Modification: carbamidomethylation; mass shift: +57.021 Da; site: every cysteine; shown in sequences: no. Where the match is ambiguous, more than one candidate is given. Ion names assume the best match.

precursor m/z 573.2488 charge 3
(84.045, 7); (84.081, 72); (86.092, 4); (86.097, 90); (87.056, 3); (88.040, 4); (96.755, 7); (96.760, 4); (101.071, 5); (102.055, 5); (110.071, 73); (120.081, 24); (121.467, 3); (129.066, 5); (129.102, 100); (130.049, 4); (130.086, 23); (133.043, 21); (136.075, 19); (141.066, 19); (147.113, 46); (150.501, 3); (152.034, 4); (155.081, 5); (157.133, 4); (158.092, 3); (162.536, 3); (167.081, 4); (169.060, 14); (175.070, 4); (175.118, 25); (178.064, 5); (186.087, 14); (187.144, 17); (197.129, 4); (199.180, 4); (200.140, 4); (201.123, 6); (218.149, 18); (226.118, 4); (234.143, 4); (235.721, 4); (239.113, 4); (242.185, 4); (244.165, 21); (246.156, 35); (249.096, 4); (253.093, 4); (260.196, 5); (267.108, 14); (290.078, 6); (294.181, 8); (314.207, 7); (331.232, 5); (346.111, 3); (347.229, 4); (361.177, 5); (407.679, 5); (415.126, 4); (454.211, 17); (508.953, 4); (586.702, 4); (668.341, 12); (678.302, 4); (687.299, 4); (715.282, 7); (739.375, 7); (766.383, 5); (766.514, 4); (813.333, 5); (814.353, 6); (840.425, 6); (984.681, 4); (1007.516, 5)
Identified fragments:
147.113 → y1 +K
294.181 → y2 +F
454.211 → y3 +C
668.341 → y5 +TL
739.375 → y6 +A
840.425 → y7 +T
186.087 → b2 +AN
129.102 → y1-18
130.086 → y1-17
678.302 → y11-17^2
169.060 → b2-17
158.092 → a2
84.045 → Imm-E-18
84.081 → Imm-K-17
86.097 → Imm-L/I
87.056 → Imm-N
88.040 → Imm-D
102.055 → Imm-E
120.081 → Imm-F
133.043 → Imm-C(cam)
Assignment: ANCECDKTATLCFK [99%]
Modified residues: only the fixed ones
Chemical formula: C69H112N20O25S3
Calculated mass: 1716.7270 Da
Share of listed intensity explained: 52%
Cleavages seen: 7 of 13
Protein match: Phospholipase A2-like central domain-containing protein (TRIADDRAFT_60284, B3S7T3)
Neutral mass: 1716.725 Da
Residues the ladder does not order: A1-N2, C3-K7, T10-L11

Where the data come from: Origin (species): Trichoplax sp. H2. The sample: material: whole animals. Protease: trypsin. Acquired on Q Exactive with HCD.